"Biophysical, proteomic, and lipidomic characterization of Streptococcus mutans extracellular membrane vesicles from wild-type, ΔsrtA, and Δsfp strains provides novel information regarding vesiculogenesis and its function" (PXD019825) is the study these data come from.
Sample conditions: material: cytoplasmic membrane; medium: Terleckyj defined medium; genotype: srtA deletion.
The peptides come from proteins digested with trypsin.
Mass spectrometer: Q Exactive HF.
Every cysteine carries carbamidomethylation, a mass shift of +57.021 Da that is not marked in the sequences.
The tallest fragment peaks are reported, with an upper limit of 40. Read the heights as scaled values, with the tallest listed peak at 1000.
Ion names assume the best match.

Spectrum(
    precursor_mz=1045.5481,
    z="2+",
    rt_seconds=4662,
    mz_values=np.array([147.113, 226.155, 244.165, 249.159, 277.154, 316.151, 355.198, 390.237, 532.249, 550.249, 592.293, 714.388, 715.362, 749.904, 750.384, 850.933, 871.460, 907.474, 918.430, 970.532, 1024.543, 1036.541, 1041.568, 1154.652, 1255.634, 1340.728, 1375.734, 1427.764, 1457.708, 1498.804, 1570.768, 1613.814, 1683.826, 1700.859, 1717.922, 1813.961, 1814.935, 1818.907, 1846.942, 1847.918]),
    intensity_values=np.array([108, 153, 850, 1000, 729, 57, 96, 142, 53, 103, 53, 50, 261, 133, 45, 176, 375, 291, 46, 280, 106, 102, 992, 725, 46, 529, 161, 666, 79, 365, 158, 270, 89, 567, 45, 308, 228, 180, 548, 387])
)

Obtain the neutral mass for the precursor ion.
(m/z − 1.00728) × 2 = 2089.082 Da.

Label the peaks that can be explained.
147.11 = y1; 244.17 = y2; 715.36 = y7; 871.46 = y8; 970.53 = y9; 1041.57 = y10; 1154.65 = y11; 1340.73 = y12; 1427.76 = y13; 714.39 = y13^2; 1498.80 = y14; 749.90 = y14^2; 1613.81 = y15; 1700.86 = y16; 850.93 = y16^2; 907.47 = y17^2; 277.15 = b2; 390.24 = b3; 592.29 = b5; 1375.73 = b12; 1846.94 = b17; 226.16 = y2-H2O; 355.20 = y3-H2O; 1024.54 = y10-NH3; 1683.83 = y16-NH3; 918.43 = b8-H2O; 249.16 = a2; 1036.54 = precursor-H2O^2; 316.15 = internal LSD

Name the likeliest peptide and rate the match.
YILSDASWIAVRPSGTEPK, near certain, 99%

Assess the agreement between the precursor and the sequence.
From the calculated m/z, 1045.5495, an error of -1.3 ppm follows.

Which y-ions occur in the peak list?
y1, y2, y7, y8, y9, y10, y11, y12, y13, y14, y15, y16 and y17.